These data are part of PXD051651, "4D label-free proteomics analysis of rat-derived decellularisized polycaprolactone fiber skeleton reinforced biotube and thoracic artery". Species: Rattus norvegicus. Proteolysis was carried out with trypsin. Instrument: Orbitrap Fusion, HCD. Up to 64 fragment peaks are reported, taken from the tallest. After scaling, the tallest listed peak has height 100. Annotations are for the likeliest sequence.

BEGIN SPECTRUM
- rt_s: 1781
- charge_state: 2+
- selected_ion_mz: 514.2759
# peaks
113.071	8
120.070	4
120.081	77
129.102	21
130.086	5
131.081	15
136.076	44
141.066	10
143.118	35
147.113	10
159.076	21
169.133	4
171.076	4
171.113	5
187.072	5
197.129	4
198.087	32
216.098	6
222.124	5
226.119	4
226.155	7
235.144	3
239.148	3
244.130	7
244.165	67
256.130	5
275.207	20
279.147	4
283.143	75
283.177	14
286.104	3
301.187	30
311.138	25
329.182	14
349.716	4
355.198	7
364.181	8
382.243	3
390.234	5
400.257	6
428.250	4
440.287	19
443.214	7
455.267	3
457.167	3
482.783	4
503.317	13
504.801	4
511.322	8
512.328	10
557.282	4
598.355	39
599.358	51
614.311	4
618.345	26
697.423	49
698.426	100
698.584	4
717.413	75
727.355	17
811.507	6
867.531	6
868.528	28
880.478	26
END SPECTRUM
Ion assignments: 120.081 Imm-F, 129.102 y1-H2O, 130.086 y1-NH3, 136.076 Imm-Y, 147.113 y1, 275.207 y2, 283.143 a2, 311.138 b2, 390.234 y3, 443.214 int. VDLD, 503.317 y4, 618.345 y5, 717.413 y6, 880.478 y7
Possible identities:
- FYVDLDKK | 0.99
Formula: C49H74N10O14
Error: -1.3 ppm
Matched intensity: 38%
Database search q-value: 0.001
Observed mass: 1026.537 Da
Probably mixed in: GTGIVSAPVPK/2 at m/z 513.30, with 159.076 b2, 216.098 b3, 244.165 y2, 329.182 b4, 428.250 b5, 440.287 y4, 511.322 y5, 598.355 y6, 697.423 y7, 867.531 y9